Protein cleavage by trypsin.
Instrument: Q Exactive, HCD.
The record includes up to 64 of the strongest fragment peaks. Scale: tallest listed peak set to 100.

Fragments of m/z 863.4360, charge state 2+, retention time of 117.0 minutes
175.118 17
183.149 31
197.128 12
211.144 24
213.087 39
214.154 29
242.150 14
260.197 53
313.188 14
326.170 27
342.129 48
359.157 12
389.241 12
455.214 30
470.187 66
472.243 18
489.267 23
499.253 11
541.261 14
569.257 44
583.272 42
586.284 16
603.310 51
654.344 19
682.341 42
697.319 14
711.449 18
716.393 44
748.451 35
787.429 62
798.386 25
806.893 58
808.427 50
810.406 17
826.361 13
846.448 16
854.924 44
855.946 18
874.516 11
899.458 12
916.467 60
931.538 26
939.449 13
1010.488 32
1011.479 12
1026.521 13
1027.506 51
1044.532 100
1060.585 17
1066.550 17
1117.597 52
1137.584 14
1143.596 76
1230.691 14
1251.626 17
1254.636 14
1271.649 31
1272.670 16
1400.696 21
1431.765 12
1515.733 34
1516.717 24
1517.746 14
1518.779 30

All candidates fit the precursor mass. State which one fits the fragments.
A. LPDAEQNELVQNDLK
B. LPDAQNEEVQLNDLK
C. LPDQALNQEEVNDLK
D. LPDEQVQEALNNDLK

D: LPDEQVQEALNNDLK. Matched b and y fragment ions: 9 for A, 7 for B, 7 for C and 20 for D.

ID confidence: very high
Marked peaks: 183.15 a2 | 211.14 b2 | 213.09 internal-PD | 260.20 y2 | 326.17 b3 | 342.13 internal-PDE | 455.21 b4 | 470.19 internal-PDEQ | 472.24 y4-NH3 | 489.27 y4 | 569.26 internal-PDEQV | 583.27 b5 | 586.28 y5-NH3 | 603.31 y5 | 654.34 a6 | 682.34 b6 | 697.32 internal-PDEQVQ | 716.39 y6 | 787.43 y7 | 798.39 y14-NH3++ | 806.89 y14++ | 810.41 b7 | 854.92 precursor-NH3++ | 916.47 y8 | 939.45 b8 | 1010.49 b9 | 1026.52 y9-H2O | 1027.51 y9-NH3 | 1044.53 y9 | 1143.60 y10 | 1254.64 y11-NH3 | 1271.65 y11 | 1400.70 y12 | 1515.73 y13